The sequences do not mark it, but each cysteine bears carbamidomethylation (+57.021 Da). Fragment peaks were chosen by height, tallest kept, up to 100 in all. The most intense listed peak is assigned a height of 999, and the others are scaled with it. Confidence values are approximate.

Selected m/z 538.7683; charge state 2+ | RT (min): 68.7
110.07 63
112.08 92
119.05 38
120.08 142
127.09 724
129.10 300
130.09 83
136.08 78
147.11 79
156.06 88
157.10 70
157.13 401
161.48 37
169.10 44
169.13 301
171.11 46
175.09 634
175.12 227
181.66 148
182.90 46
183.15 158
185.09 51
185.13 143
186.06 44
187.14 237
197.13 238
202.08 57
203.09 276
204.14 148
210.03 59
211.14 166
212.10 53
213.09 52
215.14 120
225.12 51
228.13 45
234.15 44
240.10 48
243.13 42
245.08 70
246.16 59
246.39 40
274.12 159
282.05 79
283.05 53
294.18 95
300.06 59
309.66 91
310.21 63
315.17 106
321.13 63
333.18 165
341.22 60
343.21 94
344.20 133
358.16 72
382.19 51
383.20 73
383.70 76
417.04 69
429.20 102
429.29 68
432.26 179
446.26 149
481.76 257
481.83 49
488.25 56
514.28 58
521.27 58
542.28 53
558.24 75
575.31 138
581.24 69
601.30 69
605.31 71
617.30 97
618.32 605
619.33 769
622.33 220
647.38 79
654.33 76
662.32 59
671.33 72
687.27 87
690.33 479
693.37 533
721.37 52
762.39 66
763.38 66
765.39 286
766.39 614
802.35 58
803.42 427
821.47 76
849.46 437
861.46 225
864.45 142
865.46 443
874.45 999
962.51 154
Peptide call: AMALDELEGK, firm
Molecular formula: C45H77N11O17S
Explained intensity: 27%
Backbone bonds with an ion: 8 of 9
Species: Mycobacterium tuberculosis
Peak identities: y(1)-H2O at 129.10; y(1)-NH3 at 130.09; y(1) at 147.11; a(2) at 175.09; b(2) at 203.09; y(2) at 204.14; b(3) at 274.12; y(3)-H2O at 315.17; y(3) at 333.18; internal-LDE at 358.16; internal-ALDE at 429.20; y(4) at 446.26; y(5) at 575.31; y(6) at 690.33; y(7) at 803.42; y(8) at 874.45
Likely also present: LPVFPSATSR (2+, m/z 537.80): y(1) at 175.12; b(2) at 211.14; b(3) at 310.21; y(5) at 521.27; y(6) at 618.32; y(7) at 765.39; y(8) at 864.45

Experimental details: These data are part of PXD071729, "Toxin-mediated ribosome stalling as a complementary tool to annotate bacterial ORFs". Sample source (organism): Mycobacterium tuberculosis H37Rv. The peptides come from proteins digested with trypsin. The measurements were made on Orbitrap Eclipse.